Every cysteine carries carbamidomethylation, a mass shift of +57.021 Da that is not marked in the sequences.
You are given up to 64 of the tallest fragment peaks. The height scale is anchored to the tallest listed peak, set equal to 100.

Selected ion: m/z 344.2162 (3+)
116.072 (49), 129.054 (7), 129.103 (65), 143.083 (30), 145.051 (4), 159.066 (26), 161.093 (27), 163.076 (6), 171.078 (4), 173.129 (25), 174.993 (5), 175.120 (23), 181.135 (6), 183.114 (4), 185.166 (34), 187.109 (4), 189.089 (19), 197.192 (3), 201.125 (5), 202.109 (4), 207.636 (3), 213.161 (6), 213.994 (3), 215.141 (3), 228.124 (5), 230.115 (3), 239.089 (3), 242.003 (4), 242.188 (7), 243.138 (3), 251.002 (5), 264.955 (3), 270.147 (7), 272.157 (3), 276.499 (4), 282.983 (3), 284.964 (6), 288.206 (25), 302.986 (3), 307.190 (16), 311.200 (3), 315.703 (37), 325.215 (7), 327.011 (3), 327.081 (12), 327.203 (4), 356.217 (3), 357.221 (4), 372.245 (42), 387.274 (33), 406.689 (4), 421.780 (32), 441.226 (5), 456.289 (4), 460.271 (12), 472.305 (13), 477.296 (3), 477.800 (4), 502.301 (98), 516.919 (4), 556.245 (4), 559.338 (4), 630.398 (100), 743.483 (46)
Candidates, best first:
- STVLKDVLR	very strong, 99%
Mods: none | Chemical formula: C45H83N13O14 | Precursor error: +8.3 ppm | Explained intensity: 64% | Organism: Homo sapiens | Neutral mass: 1029.627 Da
Peak identities:
  161.093 a2+
  171.078 b2-H2O+
  173.129 TV-CO internal
  175.120 y1+
  183.114 TV-H2O internal
  185.166 VL-CO internal
  189.089 b2+
  201.125 TV internal
  213.161 VL internal
  242.188 LK internal
  270.147 b3-H2O+
  288.206 y2+
  307.190 y5-NH3++
  315.703 y5++
  372.245 y6++
  387.274 y3+
  421.780 y7++
  456.289 VLKD internal
  472.305 y8++
  502.301 y4+
  630.398 y5+
  743.483 y6+

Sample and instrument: Organism(s): Homo sapiens. Enzymatic digestion was performed using trypsin. Fragmentation was carried out by HCD.